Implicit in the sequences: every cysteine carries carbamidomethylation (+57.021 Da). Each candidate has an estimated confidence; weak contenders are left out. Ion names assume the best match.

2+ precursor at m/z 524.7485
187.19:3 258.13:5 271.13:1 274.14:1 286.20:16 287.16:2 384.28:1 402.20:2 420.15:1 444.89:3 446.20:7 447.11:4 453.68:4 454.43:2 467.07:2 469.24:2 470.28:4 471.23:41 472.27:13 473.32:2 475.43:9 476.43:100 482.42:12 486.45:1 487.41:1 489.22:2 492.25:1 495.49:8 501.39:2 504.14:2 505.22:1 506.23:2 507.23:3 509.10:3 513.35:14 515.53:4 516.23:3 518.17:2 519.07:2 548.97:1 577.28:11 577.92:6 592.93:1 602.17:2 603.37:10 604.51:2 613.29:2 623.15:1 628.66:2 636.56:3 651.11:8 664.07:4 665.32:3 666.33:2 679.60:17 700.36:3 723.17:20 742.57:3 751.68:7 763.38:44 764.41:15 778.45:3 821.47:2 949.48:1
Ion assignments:
472.27	y4
603.37	y5
763.38	y6
475.43	y7(2+)
286.20	b2
446.20	b3
577.28	b4
258.13	a2
473.32	y4 13C
604.51	y5 13C
764.41	y6 13C
Ranking:
1) VWCMPIDK	95%
Precursor mass error: -5.4 ppm | Explained intensity: 29% | Backbone bonds with an ion: 4 of 7 | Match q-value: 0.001 | Taxon: Chlamydomonas reinhardtii | Neutral mass: 1047.482 Da

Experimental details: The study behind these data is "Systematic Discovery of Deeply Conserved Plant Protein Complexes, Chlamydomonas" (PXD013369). The sample is from Chlamydomonas reinhardtii. Native lysis (liquid N2 grinding, freeze-thaw, NP40 buffer, sonication) or CelLytic PN nuclear extraction; SEC (BioSep-SEC-s4000) or mixed-bed ion exchange (PolyWAX-PolyWAX-PolyCAT); trypsin digestion (SP3 or in solution); C18 desalting; 75 min topspeed CID LC-MS/MS on Orbitrap Fusion or Fusion Lumos. Sample details: run type: fraction series; strain: UTEX 2337 (cell wall-less); material: whole cells; extract: nuclear extract (CelLytic PN kit); method: size exclusion fractionation (BioSep-SEC-s4000), Orbitrap Fusion; fraction: 34. The sample was digested using trypsin. Fragment m/z values are accurate only to about 0.5.